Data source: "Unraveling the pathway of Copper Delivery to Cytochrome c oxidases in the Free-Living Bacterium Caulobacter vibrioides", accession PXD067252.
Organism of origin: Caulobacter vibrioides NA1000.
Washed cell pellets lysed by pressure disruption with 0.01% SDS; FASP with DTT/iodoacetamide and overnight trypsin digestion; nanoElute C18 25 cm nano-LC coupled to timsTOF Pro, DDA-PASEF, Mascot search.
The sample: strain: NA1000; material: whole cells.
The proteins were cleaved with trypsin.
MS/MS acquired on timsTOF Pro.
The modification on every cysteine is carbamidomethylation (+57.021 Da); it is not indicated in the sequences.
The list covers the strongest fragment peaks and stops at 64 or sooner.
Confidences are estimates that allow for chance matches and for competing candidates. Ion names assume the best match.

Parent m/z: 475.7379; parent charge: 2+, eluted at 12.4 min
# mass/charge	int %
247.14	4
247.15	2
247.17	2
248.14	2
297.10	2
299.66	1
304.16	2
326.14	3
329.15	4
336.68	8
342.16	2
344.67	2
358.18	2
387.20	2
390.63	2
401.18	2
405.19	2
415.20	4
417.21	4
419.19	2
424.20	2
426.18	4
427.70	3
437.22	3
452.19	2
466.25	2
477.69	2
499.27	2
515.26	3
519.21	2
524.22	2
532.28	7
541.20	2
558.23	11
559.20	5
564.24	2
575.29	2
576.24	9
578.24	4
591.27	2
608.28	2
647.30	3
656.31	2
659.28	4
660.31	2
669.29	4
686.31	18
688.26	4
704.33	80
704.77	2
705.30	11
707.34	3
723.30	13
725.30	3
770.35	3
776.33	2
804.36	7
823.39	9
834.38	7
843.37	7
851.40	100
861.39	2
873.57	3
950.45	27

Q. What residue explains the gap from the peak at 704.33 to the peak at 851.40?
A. The observed gap, 147.07, agrees with the residue mass of phenylalanine (F), 147.07.

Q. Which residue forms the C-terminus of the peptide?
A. K, lysine.

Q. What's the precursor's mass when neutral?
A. Applying (m/z − 1.00728) × 2 yields 949.461 Da.

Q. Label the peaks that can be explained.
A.
y4: 532.28
y5 +D: 647.30
y6 +G: 704.33
y7 +F: 851.40
b2 +VF: 247.14
b3 +G: 304.16
b4 +D: 419.19
b5 +R: 575.29
b7 +ND: 804.36
y4-NH3: 515.26
y6-H2O: 686.31
y7-NH3: 834.38
y7-H2O(2+): 417.21
b4-H2O: 401.18

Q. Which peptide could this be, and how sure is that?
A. VFGDRNDK (confidence 99%)

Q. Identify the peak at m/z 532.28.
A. The peak at m/z 532.28 is the ion y4, which here means the last 4 residues (RNDK), charge 1+.

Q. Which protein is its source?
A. OAR protein (CCNA_00974, A0A0H3C6X0), residues 604 to 611.

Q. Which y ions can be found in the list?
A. y4, y5, y6 and y7.

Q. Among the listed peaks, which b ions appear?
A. b2, b3, b4, b5 and b7.